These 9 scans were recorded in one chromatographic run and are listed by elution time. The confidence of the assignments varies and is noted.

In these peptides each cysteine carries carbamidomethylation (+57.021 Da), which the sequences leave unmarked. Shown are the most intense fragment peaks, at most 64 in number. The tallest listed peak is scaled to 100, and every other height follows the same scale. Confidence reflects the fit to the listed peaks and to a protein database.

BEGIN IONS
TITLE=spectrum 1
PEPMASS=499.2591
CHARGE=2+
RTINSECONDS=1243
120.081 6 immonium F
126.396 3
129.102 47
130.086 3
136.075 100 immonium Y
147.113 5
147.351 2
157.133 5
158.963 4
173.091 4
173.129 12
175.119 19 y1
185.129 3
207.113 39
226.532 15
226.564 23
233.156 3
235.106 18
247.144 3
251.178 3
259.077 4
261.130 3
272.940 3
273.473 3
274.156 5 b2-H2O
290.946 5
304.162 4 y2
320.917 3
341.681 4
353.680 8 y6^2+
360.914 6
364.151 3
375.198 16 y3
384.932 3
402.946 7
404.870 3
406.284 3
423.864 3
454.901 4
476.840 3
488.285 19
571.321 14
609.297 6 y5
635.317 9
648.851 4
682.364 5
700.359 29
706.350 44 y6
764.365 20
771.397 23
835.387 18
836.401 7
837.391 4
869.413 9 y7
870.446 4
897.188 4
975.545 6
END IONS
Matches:
1. KYPSFAER (almost certain, 99%)
Elemental formula: C46H68N12O13 | Theoretical neutral mass: 996.5029 Da | Bond coverage: 6 of 7

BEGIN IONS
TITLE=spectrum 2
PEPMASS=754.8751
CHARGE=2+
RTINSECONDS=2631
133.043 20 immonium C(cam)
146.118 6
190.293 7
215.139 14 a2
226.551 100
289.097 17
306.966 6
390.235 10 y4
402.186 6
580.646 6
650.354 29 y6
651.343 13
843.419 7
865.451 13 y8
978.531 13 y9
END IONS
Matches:
1. ELCQLSQPYGSVK (highly likely, 90%)
Elemental formula: C65H105N17O22S | Theoretical neutral mass: 1507.7341 Da | Bond coverage: 4 of 12

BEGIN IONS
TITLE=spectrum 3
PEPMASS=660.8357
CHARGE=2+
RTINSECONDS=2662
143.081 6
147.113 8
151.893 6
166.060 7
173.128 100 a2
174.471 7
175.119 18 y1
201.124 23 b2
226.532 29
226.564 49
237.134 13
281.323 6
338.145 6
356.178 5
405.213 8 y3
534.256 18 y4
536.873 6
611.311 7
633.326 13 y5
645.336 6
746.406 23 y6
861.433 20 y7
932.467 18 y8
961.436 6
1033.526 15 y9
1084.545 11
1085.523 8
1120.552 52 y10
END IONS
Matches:
1. SISTADLVETER (almost certain, 99%)
Elemental formula: C54H93N15O23 | Theoretical neutral mass: 1319.6569 Da | Bond coverage: 9 of 11

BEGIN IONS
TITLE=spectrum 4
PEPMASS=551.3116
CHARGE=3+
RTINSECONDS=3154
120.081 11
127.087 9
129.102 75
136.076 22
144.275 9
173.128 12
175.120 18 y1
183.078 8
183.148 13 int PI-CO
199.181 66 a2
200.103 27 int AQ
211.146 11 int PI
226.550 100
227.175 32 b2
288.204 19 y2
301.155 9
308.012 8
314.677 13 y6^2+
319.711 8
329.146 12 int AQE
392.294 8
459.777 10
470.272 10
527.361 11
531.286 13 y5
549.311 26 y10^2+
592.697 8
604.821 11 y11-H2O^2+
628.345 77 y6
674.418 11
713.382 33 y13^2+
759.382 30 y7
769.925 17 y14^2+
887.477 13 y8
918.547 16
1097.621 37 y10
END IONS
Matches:
1. LLAQEPIKMPGGEIR (almost certain, 99%)
Elemental formula: C73H126N20O21S | Theoretical neutral mass: 1650.9127 Da | Bond coverage: 9 of 14

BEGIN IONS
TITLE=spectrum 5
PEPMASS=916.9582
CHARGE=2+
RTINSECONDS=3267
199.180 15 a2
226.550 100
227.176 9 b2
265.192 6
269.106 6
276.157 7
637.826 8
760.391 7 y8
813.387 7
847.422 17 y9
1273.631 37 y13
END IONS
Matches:
1. ILSDMPSEISQQAGAGTK (about even, 60%)

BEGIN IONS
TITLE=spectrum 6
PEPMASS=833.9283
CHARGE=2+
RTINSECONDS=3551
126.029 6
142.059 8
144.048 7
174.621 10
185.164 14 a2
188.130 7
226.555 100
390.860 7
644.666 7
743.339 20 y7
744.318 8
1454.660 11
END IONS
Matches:
1. VLGQDAQLVSYGAMSK (about even, 60%)

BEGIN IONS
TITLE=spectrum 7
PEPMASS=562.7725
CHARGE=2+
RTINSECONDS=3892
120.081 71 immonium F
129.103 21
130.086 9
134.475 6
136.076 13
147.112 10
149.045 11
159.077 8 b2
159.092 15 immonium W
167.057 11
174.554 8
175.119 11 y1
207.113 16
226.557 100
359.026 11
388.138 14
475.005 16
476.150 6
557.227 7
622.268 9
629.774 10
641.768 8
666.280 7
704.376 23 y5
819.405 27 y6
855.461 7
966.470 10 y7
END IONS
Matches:
1. ASFDWELTR (almost certain, 99%)
Elemental formula: C51H73N13O16 | Theoretical neutral mass: 1123.5298 Da | Bond coverage: 4 of 8

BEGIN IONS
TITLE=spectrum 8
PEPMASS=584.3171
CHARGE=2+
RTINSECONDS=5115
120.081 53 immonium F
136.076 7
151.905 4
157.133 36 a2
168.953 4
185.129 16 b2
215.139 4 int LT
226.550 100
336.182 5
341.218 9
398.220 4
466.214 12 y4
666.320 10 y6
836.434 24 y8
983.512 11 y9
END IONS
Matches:
1. ALFGLTVMGMK (highly likely, 90%)
Elemental formula: C53H90N12O13S2 | Theoretical neutral mass: 1166.6192 Da | Bond coverage: 4 of 10

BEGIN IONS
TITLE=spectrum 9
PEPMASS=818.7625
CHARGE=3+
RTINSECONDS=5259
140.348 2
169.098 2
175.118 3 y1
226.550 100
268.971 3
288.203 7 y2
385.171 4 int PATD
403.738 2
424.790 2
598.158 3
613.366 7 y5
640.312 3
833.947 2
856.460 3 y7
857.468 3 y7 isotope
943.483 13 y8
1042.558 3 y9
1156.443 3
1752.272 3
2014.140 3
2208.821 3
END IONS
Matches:
1. TLTDLNLSVPATDAVSNEPIDLR (highly likely, 90%)
Elemental formula: C105H176N28O39 | Theoretical neutral mass: 2453.2649 Da | Bond coverage: 6 of 22

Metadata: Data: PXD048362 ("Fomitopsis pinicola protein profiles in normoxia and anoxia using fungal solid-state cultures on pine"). Source species: Fomitopsis pinicola. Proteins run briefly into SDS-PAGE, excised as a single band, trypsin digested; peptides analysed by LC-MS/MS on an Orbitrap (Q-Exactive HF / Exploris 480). Enzyme used for proteolysis: trypsin. The instrument was Orbitrap Exploris 480.